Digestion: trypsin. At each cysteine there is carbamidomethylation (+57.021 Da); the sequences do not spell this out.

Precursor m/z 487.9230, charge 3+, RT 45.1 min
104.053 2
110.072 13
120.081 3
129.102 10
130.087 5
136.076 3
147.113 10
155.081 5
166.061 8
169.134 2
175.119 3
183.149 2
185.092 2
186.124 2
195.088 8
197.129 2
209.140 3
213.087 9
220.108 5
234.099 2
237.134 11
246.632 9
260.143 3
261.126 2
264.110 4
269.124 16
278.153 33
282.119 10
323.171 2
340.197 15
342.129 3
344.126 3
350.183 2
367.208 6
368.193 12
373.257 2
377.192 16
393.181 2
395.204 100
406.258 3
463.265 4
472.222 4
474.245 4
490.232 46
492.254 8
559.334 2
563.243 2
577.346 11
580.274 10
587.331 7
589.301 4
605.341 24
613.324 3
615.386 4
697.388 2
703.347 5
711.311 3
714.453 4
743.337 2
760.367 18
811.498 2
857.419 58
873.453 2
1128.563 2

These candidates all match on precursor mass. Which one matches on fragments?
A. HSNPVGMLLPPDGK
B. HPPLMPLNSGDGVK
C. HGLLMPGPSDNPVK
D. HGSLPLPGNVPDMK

Candidate D, HGSLPLPGNVPDMK. b and y ions with a match: 1 for A, 3 for B, 2 for C and 15 for D.

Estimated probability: 0.99
Assignments: 104.053: imm(M), 110.072: imm(H), 129.102: y1-H2O, 130.087: y1-NH3, 147.113: y1, 155.081: int PG, 169.134: int VP-CO, 185.092: int PD-CO, 195.088: b2, 197.129: int VP, 213.087: int PD, 246.632: b5²⁺, 260.143: y2-H2O, 261.126: y2-NH3, 264.110: b3-H2O, 269.124: int PGN, 278.153: y2, 282.119: b3, 344.126: int PDM, 367.208: a4, 368.193: int PGNV, 377.192: b4-H2O, 393.181: y3, 395.204: b4, 472.222: y4-H2O, 474.245: b5-H2O, 490.232: y4, 492.254: b5, 577.346: a6, 580.274: int PGNVPD, 587.331: b6-H2O, 589.301: y5, 605.341: b6, 703.347: y6, 743.337: y7-NH3, 760.367: y7, 857.419: y8, 873.453: b9